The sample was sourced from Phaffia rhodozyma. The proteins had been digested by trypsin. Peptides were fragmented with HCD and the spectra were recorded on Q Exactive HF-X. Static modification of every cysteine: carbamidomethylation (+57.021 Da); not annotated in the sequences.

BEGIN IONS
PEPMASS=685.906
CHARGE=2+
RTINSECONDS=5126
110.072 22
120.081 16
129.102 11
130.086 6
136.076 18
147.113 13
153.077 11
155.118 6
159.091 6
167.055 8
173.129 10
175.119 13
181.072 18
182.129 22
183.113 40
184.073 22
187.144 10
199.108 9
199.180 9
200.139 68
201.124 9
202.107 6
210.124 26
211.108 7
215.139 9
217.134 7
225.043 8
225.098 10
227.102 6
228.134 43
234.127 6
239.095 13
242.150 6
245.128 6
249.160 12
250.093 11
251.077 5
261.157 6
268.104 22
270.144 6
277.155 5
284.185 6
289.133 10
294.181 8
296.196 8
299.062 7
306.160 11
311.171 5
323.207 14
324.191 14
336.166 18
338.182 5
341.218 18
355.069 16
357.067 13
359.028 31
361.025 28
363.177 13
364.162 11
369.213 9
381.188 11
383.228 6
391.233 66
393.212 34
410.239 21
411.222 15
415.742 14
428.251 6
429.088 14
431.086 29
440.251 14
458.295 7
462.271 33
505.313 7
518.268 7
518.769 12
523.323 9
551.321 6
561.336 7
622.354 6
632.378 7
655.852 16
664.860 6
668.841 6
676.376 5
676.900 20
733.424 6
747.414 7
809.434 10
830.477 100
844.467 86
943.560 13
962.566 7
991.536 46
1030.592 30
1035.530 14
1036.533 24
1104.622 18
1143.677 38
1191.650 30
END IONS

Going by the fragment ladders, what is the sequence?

The precursor's neutral mass is 1369.797 Da, given m/z 685.906 and charge 2+.

y ions: C-terminus first, starting mass water plus a proton (19.018):
y1 147.113: +128.095 = K
y2 294.181: +147.068 = F
y3 391.233: +97.052 = P
y4 462.271: +71.038 = A
y5 561.336: +99.065 = V
y6 632.378: +71.042 = A
y7 733.424: +101.046 = T
y8 830.477: +97.053 = P
y9 943.560: +113.083 = L/I
y10 1030.592: +87.032 = S
y11 1143.677: +113.085 = L/I
From the final y ion to the whole peptide (MH+): 227.13 = a gap, perhaps A + R, or L/I + N, or Q + V

b-ion ladder, read starting at the N-terminus, from a single proton (1.007):
b2 228.134: +227.127 = a gap, perhaps A + R, or L/I + N, or Q + V
b3 341.218: +113.084 = L/I
b4 428.251: +87.033 = S

Partial sequence: (227.127 Da)LSLPTAVAPFK. L is written for L/I.

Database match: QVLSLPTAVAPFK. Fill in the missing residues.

227.127: QV, 227.127 by calculation
The whole peptide comes to 1369.797 Da, against 1369.797 measured.

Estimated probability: 99%
Ion assignments:
120.081: imm. F
129.102: y1-H2O
130.086: y1-NH3
147.113: y1
200.139: a2
210.124: b2-H2O
211.108: b2-NH3
228.134: b2
242.150: internal-AVA
270.144: internal-PTA
277.155: y2-NH3
294.181: y2
323.207: b3-H2O
324.191: b3-NH3
341.218: b3
369.213: internal-PTAV
383.228: internal-LPTA
391.233: y3
410.239: b4-H2O
411.222: b4-NH3
415.742: y8²⁺
428.251: b4
440.251: internal-PTAVA
462.271: y4
523.323: b5-H2O
561.336: y5
632.378: y6
676.900: precursor-H2O²⁺
733.424: y7
830.477: y8
943.560: y9
962.566: b10-H2O
1030.592: y10
1143.677: y11